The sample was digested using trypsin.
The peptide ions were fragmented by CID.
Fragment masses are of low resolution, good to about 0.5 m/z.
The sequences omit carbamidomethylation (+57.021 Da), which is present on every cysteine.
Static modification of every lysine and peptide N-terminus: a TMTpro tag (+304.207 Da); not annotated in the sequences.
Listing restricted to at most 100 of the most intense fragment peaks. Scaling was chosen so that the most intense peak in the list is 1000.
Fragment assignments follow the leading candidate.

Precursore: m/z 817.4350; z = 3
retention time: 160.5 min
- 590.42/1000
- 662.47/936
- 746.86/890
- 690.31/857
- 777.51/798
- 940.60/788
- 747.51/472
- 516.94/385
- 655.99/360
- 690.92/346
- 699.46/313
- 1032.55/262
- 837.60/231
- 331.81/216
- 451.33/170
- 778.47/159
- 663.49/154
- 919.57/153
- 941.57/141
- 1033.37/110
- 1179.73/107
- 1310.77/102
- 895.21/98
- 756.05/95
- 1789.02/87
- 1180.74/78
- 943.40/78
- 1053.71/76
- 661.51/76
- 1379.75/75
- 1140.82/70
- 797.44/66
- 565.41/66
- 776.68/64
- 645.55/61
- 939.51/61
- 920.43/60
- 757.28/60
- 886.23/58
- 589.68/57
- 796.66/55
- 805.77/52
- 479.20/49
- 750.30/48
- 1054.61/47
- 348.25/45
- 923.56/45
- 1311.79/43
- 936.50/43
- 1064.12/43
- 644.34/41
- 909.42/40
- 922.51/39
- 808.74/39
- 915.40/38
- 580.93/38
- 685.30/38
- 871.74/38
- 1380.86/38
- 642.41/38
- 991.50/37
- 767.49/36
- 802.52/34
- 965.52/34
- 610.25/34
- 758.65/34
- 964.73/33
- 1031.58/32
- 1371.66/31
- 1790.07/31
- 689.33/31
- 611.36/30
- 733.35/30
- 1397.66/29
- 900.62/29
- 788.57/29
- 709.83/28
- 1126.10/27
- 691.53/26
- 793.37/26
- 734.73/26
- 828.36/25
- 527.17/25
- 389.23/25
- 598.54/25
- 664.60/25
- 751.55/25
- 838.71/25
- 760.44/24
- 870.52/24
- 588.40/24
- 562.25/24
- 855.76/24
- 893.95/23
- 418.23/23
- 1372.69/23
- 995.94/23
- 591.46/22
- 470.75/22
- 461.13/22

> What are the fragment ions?
mz,ion
451.33,y1 +K
565.41,y2 +N
662.47,y3 +P
331.81,y3^2
777.51,y4 +D
940.60,y5 +Y
1053.71,y6 +L
1140.82,y7 +S
919.57,b6
1032.55,b7 +L
516.94,b7^2
1179.73,b8 +F
590.42,b8^2
1310.77,b9 +M
655.99,b9^2
699.46,b10^2 +S
756.05,b11^2 +L
837.60,b12^2 +Y
1789.02,b13 +D
895.21,b13^2
923.56,y5-NH3
1379.75,b10-H2O
690.31,b10-H2O^2
746.86,b11-H2O^2
663.49,y3 13C
778.47,y4 13C
920.43,b6 13C
941.57,y5 13C
1033.37,b7 13C
1054.61,y6 13C
1180.74,b8 13C
1311.79,b9 13C
1380.86,b10-H2O 13C
1790.07,b13 13C

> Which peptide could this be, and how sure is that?
IGEDAELFMSLYDPNK
Estimated confidence: 99%